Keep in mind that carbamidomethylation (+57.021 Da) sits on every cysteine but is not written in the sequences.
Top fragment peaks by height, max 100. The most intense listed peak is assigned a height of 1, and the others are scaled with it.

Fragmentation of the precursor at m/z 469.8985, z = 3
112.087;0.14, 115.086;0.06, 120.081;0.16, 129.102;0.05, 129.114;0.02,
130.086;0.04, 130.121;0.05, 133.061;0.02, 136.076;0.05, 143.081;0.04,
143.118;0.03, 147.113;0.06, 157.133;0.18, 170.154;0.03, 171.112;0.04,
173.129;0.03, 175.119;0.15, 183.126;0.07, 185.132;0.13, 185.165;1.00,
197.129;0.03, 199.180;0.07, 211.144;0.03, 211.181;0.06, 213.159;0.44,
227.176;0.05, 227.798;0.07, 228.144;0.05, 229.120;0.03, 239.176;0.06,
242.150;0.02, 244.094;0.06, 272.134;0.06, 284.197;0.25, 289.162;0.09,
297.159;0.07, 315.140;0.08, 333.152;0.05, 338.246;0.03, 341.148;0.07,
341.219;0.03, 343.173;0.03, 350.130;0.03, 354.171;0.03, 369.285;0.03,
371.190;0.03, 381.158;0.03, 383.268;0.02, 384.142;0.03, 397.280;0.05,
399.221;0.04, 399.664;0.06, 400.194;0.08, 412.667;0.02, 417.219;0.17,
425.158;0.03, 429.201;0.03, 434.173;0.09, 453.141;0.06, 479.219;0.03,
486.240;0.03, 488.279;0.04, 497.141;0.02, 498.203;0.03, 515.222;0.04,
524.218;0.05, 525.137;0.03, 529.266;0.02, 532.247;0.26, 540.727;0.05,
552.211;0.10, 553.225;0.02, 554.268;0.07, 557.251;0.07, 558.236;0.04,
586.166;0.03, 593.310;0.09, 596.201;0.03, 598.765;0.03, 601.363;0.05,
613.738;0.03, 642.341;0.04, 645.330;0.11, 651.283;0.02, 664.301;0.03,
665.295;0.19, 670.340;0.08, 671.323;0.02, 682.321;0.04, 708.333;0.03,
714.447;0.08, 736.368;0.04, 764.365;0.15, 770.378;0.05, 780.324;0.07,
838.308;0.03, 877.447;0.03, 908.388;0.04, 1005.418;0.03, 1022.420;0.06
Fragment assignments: y1+ = 175.119, y2+ = 289.162, y3+ = 417.219, y4+ = 532.247, y5+ = 645.330, b2+ = 213.159, b3+ = 284.197, b4+ = 397.280, y2-NH3+ = 272.134, y3-NH3+ = 400.194, y4-NH3+ = 515.222, a2+ = 185.165, a4+ = 369.285, int. VAIV = 383.268, Imm-R-NH3 = 112.087, Imm-R = 129.114
Peptide matches:
* LVAIVDVIDQNR with an iron(III) ion in place of three protons (+52.911 Da); the site is not settled: strong

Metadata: Organism of origin: Mus musculus. Digestion protease: trypsin. MS instrument: Orbitrap Exploris 480 | fragmentation: HCD.